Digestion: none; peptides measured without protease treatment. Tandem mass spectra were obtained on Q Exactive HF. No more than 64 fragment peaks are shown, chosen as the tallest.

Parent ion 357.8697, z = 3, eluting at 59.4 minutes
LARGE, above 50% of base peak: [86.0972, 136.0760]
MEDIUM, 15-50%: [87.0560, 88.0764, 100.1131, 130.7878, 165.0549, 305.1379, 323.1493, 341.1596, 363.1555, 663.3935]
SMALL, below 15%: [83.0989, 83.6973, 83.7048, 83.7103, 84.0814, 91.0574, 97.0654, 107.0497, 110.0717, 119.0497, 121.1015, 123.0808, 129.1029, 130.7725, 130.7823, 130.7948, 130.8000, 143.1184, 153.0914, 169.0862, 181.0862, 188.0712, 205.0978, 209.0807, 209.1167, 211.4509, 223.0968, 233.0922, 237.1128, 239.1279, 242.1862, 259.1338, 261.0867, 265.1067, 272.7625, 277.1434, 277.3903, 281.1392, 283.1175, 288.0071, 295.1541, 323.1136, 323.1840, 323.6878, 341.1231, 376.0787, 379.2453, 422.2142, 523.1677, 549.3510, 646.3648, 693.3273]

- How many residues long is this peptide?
  9 residues long.

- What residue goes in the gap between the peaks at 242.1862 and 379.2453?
  Gap: 137.0591 | Match: histidine (H) | Residue mass: 137.0589

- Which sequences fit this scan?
  KLHGLNINY (confidence 90%)

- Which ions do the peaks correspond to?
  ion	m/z
Imm-L/I	86.0972
Imm-Y	136.0760
b6	663.3935
Imm-N	87.0560
Imm-K-NH3	84.0814
b6-NH3	646.3648
b5	549.3510
Imm-H	110.0717
b6-NH3^2	323.6878
internal HGLN	422.2142
b3	379.2453
b2	242.1862

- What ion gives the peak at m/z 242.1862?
  At m/z 242.1862 the ion is b2, which denotes the first 2 residues (KL), charge 1+.

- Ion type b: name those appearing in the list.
  b2, b3, b5 and b6.